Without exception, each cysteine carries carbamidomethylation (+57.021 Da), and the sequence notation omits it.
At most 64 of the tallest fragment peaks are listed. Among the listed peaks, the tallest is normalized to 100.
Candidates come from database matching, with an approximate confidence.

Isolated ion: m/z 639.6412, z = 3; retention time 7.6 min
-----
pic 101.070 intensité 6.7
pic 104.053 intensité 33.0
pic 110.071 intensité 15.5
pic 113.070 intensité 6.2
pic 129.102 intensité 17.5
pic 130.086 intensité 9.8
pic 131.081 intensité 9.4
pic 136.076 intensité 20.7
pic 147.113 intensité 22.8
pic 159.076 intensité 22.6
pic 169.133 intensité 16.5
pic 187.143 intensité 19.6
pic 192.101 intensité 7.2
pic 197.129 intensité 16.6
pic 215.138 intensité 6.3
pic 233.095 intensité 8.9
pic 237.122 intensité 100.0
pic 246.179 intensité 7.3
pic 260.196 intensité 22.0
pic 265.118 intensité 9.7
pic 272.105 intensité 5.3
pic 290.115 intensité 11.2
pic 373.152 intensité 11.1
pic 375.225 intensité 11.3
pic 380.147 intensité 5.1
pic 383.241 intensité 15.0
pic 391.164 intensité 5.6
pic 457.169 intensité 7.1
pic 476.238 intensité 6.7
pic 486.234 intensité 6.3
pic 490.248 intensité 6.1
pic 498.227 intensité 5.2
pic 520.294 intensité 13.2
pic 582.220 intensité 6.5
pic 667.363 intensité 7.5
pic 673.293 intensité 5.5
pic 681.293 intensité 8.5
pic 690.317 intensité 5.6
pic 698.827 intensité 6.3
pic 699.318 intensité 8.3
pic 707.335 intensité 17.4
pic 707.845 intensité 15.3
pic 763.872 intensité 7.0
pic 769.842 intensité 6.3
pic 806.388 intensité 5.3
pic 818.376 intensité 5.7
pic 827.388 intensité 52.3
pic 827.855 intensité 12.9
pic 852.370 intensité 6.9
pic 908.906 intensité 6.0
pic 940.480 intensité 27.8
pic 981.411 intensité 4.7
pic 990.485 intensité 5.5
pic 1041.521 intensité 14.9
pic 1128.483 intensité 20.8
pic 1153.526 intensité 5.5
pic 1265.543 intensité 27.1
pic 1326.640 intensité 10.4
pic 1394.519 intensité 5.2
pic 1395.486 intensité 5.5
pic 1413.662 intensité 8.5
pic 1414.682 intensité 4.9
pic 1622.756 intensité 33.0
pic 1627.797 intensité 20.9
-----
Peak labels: 104.053: immonium M | 110.071: immonium H | 129.102: y(1)-H2O | 130.086: y(1)-NH3 | 131.081: a(2) | 147.113: y(1) | 159.076: b(2) | 187.143: internal TL-CO | 197.129: internal TL-H2O | 215.138: internal TL | 233.095: internal MT | 246.179: y(2) | 272.105: b(3)-H2O | 290.115: b(3) | 373.152: b(4)-H2O | 383.241: y(3) | 391.164: b(4) | 486.234: b(5)-H2O | 520.294: y(4) | 582.220: internal CFHH | 667.363: y(5) | 698.827: y(12)-NH3^2 | 707.335: y(12)^2 | 763.872: y(13)^2 | 827.388: y(6) | 827.855: b(15)-NH3^2 | 940.480: y(7) | 1041.521: y(8) | 1326.640: y(11) | 1413.662: y(12) | 1627.797: y(14)
Putative peptide: TGMTLSGNNTICFHHVK
Certainty: confident, 99%
Competing matches: none
Elemental formula: C81H129N25O25S2
Matched intensity: 52%
Bond coverage: 13 of 16
Neutral mass: 1915.902 Da

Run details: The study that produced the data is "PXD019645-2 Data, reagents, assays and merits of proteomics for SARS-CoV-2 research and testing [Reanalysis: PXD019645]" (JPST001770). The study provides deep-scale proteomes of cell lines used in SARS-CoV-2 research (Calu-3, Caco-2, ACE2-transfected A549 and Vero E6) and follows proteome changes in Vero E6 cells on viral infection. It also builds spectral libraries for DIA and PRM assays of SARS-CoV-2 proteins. The enzyme used for digestion was trypsin. For these measurements the instrument was Orbitrap Fusion Lumos.